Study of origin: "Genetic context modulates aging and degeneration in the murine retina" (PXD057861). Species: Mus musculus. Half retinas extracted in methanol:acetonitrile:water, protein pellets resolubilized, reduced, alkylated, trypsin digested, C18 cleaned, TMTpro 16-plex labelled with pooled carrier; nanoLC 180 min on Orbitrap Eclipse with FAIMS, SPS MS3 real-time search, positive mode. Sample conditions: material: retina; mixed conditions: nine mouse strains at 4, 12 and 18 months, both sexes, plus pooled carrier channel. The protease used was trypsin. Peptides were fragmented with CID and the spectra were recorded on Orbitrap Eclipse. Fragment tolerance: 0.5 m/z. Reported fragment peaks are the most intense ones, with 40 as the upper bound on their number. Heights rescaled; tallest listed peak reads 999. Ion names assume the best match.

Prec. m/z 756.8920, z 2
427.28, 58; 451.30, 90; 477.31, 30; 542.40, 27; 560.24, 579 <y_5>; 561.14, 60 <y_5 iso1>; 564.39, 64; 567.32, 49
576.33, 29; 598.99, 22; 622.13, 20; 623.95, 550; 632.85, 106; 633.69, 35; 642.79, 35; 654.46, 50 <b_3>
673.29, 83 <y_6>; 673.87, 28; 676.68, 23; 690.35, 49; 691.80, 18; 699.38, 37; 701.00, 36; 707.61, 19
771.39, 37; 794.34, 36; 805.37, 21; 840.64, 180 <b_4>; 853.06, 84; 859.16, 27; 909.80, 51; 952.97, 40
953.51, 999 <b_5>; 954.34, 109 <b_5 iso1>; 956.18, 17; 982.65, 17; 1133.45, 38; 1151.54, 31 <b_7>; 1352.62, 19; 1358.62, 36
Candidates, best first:
1) [TMTpro]-MAFWLPTIDD | fairly confident, 85%
Molecular formula: C65[13C]7H106N12[15N]2O19S
Bond coverage: 4 of 9
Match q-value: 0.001
Protein's organism: Mus musculus
Observed mass: 1511.769 Da
Order taken from the database: M1-F3, P6-T7, I8-D10